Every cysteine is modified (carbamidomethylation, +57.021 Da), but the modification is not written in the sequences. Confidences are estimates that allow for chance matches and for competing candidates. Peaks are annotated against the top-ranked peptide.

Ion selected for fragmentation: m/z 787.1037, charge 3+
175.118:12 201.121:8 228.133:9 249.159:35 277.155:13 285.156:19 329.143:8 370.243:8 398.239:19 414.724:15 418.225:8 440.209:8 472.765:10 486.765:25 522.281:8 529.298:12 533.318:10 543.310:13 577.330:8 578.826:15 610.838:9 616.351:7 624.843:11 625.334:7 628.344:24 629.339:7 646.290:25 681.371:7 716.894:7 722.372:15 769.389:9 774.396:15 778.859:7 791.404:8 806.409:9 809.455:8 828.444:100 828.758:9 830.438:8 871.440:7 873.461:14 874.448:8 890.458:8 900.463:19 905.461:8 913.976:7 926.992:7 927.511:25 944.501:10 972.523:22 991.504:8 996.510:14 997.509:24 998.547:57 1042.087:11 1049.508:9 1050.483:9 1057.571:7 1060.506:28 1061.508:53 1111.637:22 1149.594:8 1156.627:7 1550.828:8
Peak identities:
* 418.225 = y4
* 828.444 = y8
* 414.724 = y8^2
* 927.511 = y9
* 998.547 = y10
* 1111.637 = y11
* 1550.828 = y15
* 1042.087 = y20^2
* 277.155 = b2
* 809.455 = b7
* 1149.594 = b10
* 624.843 = b11^2
* 681.371 = b12^2
* 716.894 = b13^2
* 201.121 = y2-NH3
* 249.159 = a2
* 398.239 = int NVIA
* 440.209 = int PENV
* 533.318 = int PGHKI
First choice: YLPGHKIPENVIAVPDVVEAAK
Certainty: probable, 90%
PTMs: none
Monoisotopic mass: 2358.2947 Da
Precursor error: -2.3 ppm
Bonds covered: 8 of 21
From protein: Glycerol-3-phosphate dehydrogenase [NAD(+)] (A0A7M7H7T6)

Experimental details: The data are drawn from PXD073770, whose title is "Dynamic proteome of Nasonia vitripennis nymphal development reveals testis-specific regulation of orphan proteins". The origin of the sample is Nasonia vitripennis. Proteolysis: trypsin. MS/MS acquired on Q Exactive HF.